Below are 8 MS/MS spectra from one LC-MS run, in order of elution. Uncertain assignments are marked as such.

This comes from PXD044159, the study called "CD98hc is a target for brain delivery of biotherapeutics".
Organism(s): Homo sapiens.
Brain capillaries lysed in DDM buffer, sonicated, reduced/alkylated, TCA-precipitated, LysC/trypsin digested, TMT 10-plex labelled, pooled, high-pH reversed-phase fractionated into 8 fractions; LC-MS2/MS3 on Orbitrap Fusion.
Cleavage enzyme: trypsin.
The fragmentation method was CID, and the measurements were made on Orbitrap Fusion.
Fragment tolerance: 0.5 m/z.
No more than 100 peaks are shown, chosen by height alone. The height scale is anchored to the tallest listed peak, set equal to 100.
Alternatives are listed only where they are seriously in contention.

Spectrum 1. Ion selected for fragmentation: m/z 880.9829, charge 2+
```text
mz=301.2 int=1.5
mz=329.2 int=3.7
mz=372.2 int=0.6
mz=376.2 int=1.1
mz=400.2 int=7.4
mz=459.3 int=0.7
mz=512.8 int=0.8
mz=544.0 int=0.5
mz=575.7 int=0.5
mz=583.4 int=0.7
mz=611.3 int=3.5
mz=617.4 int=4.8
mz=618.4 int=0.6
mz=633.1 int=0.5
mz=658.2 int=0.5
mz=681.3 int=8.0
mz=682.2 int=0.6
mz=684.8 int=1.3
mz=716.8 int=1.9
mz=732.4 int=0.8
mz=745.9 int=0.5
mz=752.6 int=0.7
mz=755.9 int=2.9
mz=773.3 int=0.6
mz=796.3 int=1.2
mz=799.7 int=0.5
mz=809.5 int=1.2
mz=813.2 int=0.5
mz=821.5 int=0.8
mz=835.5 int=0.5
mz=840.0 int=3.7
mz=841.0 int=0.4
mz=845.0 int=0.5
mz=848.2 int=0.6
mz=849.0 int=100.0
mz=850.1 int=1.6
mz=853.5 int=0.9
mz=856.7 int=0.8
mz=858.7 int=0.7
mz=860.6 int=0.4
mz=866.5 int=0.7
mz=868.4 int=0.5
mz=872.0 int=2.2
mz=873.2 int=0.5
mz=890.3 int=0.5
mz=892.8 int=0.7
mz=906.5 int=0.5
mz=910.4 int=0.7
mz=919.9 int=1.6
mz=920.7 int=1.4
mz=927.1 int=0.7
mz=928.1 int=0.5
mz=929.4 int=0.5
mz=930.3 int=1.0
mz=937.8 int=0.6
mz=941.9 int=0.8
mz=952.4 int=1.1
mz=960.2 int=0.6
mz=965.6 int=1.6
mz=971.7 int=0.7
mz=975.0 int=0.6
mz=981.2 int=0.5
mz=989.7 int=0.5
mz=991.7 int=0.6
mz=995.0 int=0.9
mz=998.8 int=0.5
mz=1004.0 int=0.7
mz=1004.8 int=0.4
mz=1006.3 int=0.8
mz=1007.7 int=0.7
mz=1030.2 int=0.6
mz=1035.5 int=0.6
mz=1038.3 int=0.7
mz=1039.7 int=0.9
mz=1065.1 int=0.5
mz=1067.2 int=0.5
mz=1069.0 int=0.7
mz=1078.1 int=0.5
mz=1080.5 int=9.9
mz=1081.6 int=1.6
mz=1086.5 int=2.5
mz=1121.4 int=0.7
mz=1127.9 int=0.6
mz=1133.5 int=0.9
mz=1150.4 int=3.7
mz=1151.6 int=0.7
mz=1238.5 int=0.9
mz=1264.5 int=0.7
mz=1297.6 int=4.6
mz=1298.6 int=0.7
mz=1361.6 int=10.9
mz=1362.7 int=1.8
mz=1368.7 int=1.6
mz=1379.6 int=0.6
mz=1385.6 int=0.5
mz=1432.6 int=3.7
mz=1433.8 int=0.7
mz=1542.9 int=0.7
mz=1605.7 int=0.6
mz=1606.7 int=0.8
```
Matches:
1. (tmt)-VAPNPTGVDSAM(ox)K(tmt): 0.99
Monoisotopic mass: 1759.9544 Da | Error: -1.8 ppm | Bonds covered: 4 of 12 | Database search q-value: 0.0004
Peak assignments:
| m/z | ion |
|---|---|
| 329.2 | b1 |
| 400.2 | b2 |
| 611.3 | b4 |
| 681.3 | y4 |
| 682.2 | y4 isotope |
| 872.0 | parent-H2O^2+ |
| 1080.5 | b9 |
| 1081.6 | b9 isotope |
| 1361.6 | y11 |
| 1362.7 | y11 isotope |
| 1432.6 | y12 |

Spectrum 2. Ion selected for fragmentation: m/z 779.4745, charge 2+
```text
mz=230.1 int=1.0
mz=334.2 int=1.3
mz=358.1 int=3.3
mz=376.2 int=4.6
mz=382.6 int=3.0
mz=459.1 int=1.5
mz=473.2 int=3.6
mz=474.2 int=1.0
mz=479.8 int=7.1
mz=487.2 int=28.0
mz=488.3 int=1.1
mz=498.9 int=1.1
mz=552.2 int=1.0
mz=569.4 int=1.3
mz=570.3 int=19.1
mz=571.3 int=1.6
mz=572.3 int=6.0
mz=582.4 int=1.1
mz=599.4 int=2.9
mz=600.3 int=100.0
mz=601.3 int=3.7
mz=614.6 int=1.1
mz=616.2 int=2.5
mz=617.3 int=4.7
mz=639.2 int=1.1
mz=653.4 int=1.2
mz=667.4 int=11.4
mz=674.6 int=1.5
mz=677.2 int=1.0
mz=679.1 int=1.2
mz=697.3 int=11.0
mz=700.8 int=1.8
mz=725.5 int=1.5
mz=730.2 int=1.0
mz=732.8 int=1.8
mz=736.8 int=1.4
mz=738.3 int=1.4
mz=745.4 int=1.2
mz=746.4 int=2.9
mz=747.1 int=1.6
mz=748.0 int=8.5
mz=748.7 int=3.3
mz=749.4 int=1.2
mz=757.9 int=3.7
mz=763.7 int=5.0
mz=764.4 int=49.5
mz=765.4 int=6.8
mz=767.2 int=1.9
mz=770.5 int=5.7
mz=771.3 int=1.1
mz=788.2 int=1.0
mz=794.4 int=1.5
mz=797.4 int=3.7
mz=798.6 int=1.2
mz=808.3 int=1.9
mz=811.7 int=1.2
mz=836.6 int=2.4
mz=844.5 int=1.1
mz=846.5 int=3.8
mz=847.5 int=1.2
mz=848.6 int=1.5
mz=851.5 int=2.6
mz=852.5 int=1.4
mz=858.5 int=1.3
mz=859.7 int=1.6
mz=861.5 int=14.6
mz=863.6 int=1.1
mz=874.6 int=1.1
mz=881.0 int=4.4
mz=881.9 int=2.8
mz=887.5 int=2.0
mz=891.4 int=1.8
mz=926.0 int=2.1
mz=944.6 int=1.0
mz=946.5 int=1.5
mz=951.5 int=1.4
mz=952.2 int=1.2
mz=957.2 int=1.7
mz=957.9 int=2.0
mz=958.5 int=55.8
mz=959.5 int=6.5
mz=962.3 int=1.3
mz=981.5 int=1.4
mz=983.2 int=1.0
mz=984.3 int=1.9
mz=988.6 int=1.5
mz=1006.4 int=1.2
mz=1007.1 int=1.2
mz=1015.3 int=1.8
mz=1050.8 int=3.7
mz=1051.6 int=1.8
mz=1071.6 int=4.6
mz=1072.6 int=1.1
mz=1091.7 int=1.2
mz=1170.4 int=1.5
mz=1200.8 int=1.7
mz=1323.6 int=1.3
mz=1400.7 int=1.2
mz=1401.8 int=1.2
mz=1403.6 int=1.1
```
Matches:
1. (tmt)-QELPPPPPPK(tmt): 0.99
Monoisotopic mass: 1556.9332 Da | Error: +0.8 ppm | Bonds covered: 9 of 9 | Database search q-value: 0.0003
Peak assignments:
| m/z | ion |
|---|---|
| 358.1 | b1 |
| 376.2 | y1 |
| 473.2 | y2 |
| 474.2 | y2 isotope |
| 479.8 | y7^2+ |
| 487.2 | b2 |
| 488.3 | b2 isotope |
| 570.3 | y3 |
| 571.3 | y3 isotope |
| 572.3 | a3 |
| 600.3 | b3 |
| 601.3 | b3 isotope |
| 667.4 | y4 |
| 697.3 | b4 |
| 746.4 | y5-H2O |
| 764.4 | y5 |
| 765.4 | y5 isotope |
| 770.5 | parent-H2O^2+ |
| 861.5 | y6 |
| 958.5 | y7 |
| 959.5 | y7 isotope |
| 1071.6 | y8 |
| 1072.6 | y8 isotope |

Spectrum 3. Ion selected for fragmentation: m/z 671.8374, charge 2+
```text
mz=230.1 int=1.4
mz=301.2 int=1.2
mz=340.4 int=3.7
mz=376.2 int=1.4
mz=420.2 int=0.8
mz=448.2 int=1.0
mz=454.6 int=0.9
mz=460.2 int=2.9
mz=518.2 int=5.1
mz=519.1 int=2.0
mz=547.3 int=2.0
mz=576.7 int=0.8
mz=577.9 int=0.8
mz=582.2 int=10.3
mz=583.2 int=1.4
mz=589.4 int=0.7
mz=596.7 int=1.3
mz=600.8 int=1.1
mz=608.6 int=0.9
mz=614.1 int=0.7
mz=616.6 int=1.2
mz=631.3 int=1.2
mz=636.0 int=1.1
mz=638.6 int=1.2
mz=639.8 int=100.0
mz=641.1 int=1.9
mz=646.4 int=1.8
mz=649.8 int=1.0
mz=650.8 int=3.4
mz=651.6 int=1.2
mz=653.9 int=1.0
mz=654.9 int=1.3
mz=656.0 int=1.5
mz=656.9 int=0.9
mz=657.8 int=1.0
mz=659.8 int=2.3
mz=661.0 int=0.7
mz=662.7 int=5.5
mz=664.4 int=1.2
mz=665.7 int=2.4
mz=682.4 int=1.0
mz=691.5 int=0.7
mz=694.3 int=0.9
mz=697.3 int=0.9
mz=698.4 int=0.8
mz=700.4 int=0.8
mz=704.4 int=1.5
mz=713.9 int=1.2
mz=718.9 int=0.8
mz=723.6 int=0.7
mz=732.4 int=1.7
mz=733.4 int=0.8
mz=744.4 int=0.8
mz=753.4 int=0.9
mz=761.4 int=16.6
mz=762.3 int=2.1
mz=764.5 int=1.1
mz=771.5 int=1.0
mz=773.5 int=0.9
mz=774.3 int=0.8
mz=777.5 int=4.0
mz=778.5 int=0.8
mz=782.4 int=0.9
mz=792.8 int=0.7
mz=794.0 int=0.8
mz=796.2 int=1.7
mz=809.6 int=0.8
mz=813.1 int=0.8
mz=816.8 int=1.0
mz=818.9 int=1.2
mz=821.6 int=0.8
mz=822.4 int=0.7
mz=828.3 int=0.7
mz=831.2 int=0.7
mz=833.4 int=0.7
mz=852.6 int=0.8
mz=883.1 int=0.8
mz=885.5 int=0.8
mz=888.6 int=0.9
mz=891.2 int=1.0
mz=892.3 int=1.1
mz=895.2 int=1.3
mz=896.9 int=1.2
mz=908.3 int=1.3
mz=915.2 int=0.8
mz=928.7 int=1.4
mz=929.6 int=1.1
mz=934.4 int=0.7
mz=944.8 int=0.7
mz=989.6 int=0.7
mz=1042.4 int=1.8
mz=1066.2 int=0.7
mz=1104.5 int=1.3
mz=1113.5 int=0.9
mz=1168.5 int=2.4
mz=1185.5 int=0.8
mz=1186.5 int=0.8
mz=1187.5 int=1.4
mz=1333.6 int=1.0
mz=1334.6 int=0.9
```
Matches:
1. (tmt)-AFVVDMM(ox)ER: 0.60
2. (tmt)-AFVVDM(ox)MER: 0.35
Peak assignments (top candidate):
| m/z | ion |
|---|---|
| 547.3 | b3 |
| 582.2 | y4 |
| 583.2 | y4 isotope |
| 662.7 | parent-H2O^2+ |
| 761.4 | b5 |
| 762.3 | b5 isotope |
| 1168.5 | b8 |

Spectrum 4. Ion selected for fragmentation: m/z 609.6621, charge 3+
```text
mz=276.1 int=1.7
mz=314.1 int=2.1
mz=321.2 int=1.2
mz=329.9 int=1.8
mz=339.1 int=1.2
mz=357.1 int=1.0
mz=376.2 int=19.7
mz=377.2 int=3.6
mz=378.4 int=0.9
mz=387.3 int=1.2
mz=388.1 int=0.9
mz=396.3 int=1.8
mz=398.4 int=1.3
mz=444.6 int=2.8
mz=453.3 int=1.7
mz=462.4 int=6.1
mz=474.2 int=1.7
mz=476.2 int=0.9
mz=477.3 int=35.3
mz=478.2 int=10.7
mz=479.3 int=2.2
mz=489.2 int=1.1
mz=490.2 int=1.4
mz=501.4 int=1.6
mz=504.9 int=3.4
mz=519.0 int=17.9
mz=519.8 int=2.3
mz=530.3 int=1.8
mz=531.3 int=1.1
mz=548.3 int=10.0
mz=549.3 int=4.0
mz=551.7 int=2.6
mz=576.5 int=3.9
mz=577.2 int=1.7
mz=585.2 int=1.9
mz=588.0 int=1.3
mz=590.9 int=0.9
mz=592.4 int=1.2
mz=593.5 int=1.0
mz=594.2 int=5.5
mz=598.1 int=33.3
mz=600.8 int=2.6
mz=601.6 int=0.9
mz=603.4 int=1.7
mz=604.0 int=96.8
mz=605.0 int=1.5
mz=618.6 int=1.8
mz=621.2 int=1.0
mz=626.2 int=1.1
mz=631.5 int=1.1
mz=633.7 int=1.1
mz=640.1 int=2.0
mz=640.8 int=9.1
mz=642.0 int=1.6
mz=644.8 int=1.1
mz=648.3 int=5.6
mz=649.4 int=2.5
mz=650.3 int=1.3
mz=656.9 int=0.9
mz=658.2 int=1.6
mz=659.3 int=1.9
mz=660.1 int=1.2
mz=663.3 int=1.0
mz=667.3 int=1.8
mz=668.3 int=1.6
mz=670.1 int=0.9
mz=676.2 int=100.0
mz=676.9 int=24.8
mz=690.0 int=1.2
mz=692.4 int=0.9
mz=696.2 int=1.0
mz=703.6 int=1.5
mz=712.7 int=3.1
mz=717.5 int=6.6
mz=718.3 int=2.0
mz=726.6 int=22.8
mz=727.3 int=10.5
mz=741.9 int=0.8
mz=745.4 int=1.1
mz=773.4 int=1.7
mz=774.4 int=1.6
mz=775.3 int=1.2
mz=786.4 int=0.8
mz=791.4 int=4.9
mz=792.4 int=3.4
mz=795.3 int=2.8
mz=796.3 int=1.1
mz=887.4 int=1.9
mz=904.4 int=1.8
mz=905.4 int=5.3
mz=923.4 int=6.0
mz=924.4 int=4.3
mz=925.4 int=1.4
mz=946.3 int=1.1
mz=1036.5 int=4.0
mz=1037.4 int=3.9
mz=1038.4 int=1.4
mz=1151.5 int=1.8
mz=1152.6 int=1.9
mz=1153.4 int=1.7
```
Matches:
1. (tmt)-DGVM(ox)FQIDQATK(tmt): 0.99
Monoisotopic mass: 1825.9650 Da | Error: -0.3 ppm | Bonds covered: 8 of 11 | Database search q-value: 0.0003
Peak assignments:
| m/z | ion |
|---|---|
| 376.2 | y1 |
| 377.2 | y1 isotope |
| 462.4 | b6^2+ |
| 477.3 | y2 |
| 478.2 | y2 isotope |
| 519.0 | b7^2+ |
| 548.3 | y3 |
| 549.3 | y3 isotope |
| 576.5 | b8^2+ |
| 604.0 | parent-H2O^3+ |
| 640.8 | b9^2+ |
| 648.3 | b4 |
| 649.4 | b4 isotope |
| 676.2 | b10^2+ |
| 726.6 | b11^2+ |
| 791.4 | y5 |
| 795.3 | b5 |
| 796.3 | b5 isotope |
| 905.4 | b6-H2O |
| 923.4 | b6 |
| 924.4 | b6 isotope |
| 1036.5 | b7 |

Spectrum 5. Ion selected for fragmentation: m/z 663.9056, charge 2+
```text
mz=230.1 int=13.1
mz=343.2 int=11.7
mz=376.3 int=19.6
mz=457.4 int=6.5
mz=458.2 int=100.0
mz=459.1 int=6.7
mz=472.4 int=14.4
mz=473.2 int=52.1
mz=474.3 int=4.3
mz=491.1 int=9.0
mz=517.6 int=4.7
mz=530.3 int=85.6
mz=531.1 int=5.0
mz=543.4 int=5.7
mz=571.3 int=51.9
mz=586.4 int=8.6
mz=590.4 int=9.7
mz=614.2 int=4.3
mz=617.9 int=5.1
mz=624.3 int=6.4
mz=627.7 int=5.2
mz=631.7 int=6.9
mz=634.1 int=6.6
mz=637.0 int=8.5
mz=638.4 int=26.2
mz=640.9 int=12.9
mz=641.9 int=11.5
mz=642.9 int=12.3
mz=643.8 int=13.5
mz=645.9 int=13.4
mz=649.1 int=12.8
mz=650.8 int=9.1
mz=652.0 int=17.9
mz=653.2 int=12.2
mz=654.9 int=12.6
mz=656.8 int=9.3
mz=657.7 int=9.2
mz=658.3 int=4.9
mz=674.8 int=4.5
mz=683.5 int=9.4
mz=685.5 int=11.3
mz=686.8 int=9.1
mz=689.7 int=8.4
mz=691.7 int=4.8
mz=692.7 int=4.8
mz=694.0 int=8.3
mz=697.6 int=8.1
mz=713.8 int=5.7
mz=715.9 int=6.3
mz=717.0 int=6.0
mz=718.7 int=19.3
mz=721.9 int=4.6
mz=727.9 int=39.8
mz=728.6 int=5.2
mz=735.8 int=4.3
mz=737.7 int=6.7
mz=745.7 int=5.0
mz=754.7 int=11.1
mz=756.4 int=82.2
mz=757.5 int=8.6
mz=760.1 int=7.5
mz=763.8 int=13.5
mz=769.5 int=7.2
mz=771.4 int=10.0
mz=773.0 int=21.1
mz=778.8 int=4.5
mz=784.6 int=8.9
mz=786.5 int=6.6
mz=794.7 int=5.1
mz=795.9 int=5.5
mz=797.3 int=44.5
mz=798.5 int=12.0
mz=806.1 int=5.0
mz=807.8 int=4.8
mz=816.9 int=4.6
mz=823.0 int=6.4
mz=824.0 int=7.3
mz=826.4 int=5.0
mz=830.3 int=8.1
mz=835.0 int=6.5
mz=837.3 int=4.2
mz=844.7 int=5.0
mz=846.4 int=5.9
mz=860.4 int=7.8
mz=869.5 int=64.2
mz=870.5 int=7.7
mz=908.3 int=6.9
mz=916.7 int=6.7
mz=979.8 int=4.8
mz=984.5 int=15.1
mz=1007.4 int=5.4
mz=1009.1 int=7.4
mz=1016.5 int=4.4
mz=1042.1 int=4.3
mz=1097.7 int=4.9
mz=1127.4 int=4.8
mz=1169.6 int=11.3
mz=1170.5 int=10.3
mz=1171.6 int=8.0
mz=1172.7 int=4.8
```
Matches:
1. (tmt)-LDLPEPGK(tmt): 0.95
Monoisotopic mass: 1325.7960 Da | Error: +0.5 ppm | Bonds covered: 5 of 7 | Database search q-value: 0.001
Peak assignments:
| m/z | ion |
|---|---|
| 343.2 | b1 |
| 376.3 | y1 |
| 458.2 | b2 |
| 459.1 | b2 isotope |
| 530.3 | y3 |
| 531.1 | y3 isotope |
| 543.4 | a3 |
| 571.3 | b3 |
| 654.9 | parent-H2O^2+ |
| 756.4 | y5 |
| 757.5 | y5 isotope |
| 769.5 | a5 |
| 797.3 | b5 |
| 798.5 | b5 isotope |
| 869.5 | y6 |
| 870.5 | y6 isotope |
| 984.5 | y7 |

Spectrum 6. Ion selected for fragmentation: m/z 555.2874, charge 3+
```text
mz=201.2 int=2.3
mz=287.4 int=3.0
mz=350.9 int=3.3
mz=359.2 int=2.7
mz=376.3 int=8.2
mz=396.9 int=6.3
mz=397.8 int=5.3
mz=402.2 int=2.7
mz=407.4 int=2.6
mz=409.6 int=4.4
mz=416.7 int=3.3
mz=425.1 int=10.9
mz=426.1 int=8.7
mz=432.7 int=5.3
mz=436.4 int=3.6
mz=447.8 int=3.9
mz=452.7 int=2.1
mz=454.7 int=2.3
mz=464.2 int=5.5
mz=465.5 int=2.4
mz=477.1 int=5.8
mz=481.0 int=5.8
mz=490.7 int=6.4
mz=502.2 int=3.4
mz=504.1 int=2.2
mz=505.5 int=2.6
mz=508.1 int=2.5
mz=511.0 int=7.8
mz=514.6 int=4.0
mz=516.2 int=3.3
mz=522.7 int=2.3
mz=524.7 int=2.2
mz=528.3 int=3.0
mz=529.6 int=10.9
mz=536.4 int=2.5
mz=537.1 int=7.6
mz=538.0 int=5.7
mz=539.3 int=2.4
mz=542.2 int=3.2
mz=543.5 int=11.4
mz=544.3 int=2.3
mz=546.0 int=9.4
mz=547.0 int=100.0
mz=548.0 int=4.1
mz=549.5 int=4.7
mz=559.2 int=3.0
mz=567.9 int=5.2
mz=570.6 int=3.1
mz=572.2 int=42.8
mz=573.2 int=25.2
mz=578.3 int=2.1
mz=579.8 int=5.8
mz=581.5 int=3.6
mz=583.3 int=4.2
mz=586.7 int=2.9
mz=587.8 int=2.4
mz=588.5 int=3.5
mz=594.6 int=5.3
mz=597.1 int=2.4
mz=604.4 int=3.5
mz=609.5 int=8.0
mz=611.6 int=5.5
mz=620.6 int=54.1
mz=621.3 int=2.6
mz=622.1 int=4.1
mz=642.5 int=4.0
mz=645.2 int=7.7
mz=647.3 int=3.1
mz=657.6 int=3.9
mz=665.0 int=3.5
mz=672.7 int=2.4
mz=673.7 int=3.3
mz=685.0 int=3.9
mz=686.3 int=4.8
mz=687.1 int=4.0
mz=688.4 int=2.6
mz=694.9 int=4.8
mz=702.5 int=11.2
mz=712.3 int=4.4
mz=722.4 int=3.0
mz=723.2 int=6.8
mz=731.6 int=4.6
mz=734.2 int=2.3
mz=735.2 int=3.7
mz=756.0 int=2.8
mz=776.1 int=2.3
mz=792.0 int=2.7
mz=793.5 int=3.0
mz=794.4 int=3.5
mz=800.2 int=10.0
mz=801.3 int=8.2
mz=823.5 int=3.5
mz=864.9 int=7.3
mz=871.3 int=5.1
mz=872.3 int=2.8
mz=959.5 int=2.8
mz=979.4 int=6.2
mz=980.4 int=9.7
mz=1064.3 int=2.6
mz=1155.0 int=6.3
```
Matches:
1. (tmt)-ISEYAADIFYSR: 0.90
Monoisotopic mass: 1662.8456 Da | Error: -3.2 ppm | Bonds covered: 7 of 11 | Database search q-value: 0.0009
Peak assignments:
| m/z | ion |
|---|---|
| 402.2 | a2 |
| 425.1 | y3 |
| 547.0 | b8^2+ |
| 559.2 | b3 |
| 572.2 | y4 |
| 620.6 | b9^2+ |
| 722.4 | b4 |
| 793.5 | b5 |
| 800.2 | y6 |
| 871.3 | y7 |
| 872.3 | y7 isotope |
| 979.4 | b7 |

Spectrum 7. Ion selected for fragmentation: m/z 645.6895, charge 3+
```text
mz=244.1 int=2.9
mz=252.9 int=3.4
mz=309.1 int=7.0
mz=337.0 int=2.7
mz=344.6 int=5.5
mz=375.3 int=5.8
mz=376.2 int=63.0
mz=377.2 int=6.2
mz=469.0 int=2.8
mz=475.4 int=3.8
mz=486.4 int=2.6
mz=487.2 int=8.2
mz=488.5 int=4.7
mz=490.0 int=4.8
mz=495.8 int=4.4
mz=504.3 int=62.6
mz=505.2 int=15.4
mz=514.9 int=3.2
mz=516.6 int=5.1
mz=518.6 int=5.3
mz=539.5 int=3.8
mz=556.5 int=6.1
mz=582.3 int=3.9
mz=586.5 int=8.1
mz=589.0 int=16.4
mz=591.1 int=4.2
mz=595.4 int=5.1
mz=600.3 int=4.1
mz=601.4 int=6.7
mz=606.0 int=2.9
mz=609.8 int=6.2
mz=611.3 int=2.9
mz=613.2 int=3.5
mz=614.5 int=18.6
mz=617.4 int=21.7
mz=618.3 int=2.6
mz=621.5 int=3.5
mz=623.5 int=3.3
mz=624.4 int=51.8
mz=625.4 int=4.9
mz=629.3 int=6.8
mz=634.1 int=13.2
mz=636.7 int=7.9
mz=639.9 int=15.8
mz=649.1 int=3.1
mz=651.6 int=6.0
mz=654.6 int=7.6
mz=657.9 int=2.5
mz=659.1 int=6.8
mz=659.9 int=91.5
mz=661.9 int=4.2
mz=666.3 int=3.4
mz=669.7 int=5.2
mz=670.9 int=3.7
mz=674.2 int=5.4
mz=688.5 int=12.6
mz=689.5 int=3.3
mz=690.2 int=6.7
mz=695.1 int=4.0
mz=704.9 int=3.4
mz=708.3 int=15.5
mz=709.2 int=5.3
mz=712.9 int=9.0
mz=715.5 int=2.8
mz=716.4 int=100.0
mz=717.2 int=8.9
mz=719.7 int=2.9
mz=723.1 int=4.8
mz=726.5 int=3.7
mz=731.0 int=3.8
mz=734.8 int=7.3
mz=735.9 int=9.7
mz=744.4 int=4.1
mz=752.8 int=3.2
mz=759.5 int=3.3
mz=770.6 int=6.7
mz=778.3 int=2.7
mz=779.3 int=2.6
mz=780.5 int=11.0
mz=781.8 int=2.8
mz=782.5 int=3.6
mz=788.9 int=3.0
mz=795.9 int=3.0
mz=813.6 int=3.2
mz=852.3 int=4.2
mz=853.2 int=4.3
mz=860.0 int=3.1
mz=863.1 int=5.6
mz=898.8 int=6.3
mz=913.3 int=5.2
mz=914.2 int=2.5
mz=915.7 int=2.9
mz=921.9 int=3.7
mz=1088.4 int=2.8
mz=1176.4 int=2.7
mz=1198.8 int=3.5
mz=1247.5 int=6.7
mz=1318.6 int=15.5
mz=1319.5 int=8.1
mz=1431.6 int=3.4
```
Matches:
1. (tmt)-EMDREASQAALQK(tmt): 0.90
Monoisotopic mass: 1934.0297 Da | Error: +8.8 ppm | Bonds covered: 6 of 12 | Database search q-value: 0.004
Peak assignments:
| m/z | ion |
|---|---|
| 376.2 | y1 |
| 377.2 | y1 isotope |
| 487.2 | y2-NH3 |
| 504.3 | y2 |
| 505.2 | y2 isotope |
| 589.0 | b8^2+ |
| 617.4 | y3 |
| 618.3 | y3 isotope |
| 624.4 | b9^2+ |
| 639.9 | parent-H2O^3+ |
| 659.9 | b10^2+ |
| 688.5 | y4 |
| 689.5 | y4 isotope |
| 716.4 | b11^2+ |
| 759.5 | y5 |
| 780.5 | b12^2+ |
| 788.9 | y12^2+ |
| 1247.5 | b9 |
| 1318.6 | b10 |
| 1319.5 | b10 isotope |
| 1431.6 | b11 |

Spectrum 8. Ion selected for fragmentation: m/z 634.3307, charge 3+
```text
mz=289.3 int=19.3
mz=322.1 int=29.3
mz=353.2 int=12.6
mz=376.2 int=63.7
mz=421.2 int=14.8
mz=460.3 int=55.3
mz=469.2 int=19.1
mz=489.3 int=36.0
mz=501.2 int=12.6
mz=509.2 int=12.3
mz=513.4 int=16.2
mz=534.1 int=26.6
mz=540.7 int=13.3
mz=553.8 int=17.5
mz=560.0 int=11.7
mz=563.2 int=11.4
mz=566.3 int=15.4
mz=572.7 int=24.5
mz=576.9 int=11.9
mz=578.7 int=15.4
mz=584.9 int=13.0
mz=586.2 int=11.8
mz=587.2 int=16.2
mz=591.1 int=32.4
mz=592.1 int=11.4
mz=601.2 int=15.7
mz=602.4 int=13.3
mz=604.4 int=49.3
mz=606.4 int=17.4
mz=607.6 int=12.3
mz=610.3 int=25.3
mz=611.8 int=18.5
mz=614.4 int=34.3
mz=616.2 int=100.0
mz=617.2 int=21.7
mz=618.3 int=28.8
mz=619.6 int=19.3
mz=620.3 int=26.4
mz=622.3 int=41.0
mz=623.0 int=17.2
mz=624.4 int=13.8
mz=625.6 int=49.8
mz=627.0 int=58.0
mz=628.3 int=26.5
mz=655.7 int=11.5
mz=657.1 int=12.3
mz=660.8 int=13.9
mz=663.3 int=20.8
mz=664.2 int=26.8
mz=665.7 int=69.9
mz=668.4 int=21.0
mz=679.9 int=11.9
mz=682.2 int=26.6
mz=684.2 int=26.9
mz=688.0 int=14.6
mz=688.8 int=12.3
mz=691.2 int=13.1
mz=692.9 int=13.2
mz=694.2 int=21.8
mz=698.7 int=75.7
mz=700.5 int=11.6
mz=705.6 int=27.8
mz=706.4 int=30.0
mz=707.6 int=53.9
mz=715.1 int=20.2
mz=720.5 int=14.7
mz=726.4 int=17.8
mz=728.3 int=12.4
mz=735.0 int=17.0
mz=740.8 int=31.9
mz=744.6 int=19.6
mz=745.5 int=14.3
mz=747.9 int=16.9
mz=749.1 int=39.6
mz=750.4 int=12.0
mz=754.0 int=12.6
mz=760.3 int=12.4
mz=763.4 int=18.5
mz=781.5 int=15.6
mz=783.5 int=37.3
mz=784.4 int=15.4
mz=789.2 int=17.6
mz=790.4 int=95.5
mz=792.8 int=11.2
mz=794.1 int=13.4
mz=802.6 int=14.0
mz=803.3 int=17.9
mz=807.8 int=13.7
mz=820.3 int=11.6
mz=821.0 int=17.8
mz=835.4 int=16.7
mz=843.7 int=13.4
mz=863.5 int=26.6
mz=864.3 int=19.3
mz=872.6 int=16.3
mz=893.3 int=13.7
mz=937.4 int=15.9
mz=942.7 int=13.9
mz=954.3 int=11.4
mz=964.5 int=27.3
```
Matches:
1. (tmt)-FLTC(cam)SVEDGELVFR: 0.90
Monoisotopic mass: 1899.9603 Da | Error: +5.2 ppm | Bonds covered: 6 of 13 | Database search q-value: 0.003
Peak assignments:
| m/z | ion |
|---|---|
| 322.1 | y2 |
| 421.2 | y3 |
| 591.1 | b8^2+ or b3 |
| 663.3 | y5 |
| 706.4 | y12^2+ |
| 740.8 | b11^2+ |
| 790.4 | b12^2+ |
| 835.4 | y7 |
| 937.4 | b6 |
| 964.5 | y8 |